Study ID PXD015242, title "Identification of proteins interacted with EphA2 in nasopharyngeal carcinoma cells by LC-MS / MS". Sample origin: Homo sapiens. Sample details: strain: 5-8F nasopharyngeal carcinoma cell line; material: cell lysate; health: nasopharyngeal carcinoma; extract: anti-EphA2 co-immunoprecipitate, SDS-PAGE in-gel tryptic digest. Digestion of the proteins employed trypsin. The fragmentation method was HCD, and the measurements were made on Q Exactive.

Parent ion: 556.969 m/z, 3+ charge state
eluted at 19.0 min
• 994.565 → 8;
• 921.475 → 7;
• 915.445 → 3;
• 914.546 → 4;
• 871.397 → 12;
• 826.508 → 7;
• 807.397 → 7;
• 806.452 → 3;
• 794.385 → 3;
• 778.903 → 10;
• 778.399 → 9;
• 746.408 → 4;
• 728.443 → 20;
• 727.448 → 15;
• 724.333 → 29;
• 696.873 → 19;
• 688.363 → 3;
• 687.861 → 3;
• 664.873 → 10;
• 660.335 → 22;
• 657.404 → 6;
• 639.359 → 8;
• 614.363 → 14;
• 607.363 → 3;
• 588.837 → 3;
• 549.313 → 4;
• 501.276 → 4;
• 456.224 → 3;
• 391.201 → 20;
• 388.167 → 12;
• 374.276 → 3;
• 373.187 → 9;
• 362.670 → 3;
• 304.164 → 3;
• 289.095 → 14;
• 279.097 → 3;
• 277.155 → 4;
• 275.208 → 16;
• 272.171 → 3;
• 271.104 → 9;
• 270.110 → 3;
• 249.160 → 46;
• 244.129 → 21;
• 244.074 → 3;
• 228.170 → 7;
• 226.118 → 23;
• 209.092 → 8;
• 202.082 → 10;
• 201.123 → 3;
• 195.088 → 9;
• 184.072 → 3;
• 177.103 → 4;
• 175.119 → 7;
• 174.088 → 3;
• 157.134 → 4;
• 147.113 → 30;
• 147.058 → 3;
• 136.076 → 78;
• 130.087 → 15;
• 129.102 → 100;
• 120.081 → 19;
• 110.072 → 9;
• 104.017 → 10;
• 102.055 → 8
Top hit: LYDTAM[+15.9949]DKLEVVKK, probability 99%
Elemental formula: C74H125N17O24S | Calculated monoisotopic mass: 1667.8804 Da | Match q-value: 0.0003 | Source protein: Disks large homolog 5 (DLG5, Q8TDM6) | Position in protein: 302-315 | Observed mass: 1667.885 Da | Order not fixed by the main ion series: A5-V11
Explained peaks: 147.11 = y1, 275.21 = y2, 374.28 = y3, 588.84 = y10++, 639.36 = y11++, 696.87 = y12++, 778.40 = y13++, 277.16 = b2, 129.10 = y1-H2O, 130.09 = y1-NH3, 607.36 = y11-CH4SO++, 664.87 = y12-CH4SO++, 688.36 = y12-NH3++, 746.41 = y13-CH4SO++, 249.16 = a2, 102.06 = E immonium, 136.08 = Y immonium, 778.90 = y13++ 13C